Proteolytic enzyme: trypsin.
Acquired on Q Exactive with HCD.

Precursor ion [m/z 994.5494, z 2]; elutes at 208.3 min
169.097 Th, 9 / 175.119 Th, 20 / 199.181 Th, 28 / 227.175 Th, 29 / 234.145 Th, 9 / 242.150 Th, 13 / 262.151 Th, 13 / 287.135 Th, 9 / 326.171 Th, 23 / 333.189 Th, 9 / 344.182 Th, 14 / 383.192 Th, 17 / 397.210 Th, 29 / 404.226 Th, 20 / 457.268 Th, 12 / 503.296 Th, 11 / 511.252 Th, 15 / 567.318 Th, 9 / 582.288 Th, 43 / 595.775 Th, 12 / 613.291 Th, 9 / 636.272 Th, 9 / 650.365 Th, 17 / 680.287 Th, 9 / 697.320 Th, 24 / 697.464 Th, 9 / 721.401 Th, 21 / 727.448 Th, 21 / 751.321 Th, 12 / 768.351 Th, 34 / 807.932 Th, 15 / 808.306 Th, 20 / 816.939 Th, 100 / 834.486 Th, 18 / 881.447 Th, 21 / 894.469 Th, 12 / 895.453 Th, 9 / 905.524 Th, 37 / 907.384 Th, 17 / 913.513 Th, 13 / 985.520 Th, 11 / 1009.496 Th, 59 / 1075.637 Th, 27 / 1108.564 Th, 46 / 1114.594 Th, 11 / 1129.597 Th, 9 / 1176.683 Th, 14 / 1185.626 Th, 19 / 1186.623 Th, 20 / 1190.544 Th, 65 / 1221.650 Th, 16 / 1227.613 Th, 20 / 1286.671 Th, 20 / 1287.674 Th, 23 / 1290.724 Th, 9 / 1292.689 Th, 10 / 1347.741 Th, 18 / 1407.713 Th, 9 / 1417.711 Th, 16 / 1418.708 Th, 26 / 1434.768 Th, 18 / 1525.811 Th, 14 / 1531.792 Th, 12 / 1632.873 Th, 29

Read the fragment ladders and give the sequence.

The precursor at m/z 994.5494, charge 2+, has a neutral mass of 1987.084 Da.

y series (read from the C-terminus; start 19.018, water plus a proton):
y1 175.119: +156.101 = R
y2 262.151: +87.032 = S
y3 333.189: +71.038 = A
y4 404.226: +71.037 = A
y5 503.296: +99.070 = V
y6 650.365: +147.069 = F
y7 721.401: +71.036 = A
y8 834.486: +113.085 = L/I
y9 905.524: +71.038 = A
y11 1075.637: +170.113 = possibly A + V, or G + L/I
y12 1176.683: +101.046 = T
y13 1290.724: +114.041 = N
y14 1347.741: +57.017 = G
y15 1434.768: +87.027 = S
y17 1632.873: +198.105 = possibly P + T
How far from the last y ion to MH+? 355.22 = residues not identified by this step

These steps get as far as [355.22 Da][198.105 Da]SGNT[170.113 Da]ALAFVAASR, leaving the gaps open. Leu and Ile weigh the same, so both are written L.

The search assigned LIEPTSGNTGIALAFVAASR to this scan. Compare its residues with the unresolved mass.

355.22: LIE, 355.211 by calculation
198.105: PT, 198.100 by calculation
170.113: GI, 170.106 by calculation
Peptide mass: 1987.074 Da (calculated).

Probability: 99%
Fragment assignments: 175.119 = y1 | 199.181 = a2 | 227.175 = b2 | 242.150 = internal GIA | 262.151 = y2 | 333.189 = y3 | 404.226 = y4 | 503.296 = y5 | 650.365 = y6 | 721.401 = y7 | 807.932 = y17-H2O 2+ | 816.939 = y17 2+ | 834.486 = y8 | 895.453 = b9-H2O | 905.524 = y9 | 1075.637 = y11 | 1176.683 = y12 | 1290.724 = y13 | 1347.741 = y14 | 1434.768 = y15 | 1632.873 = y17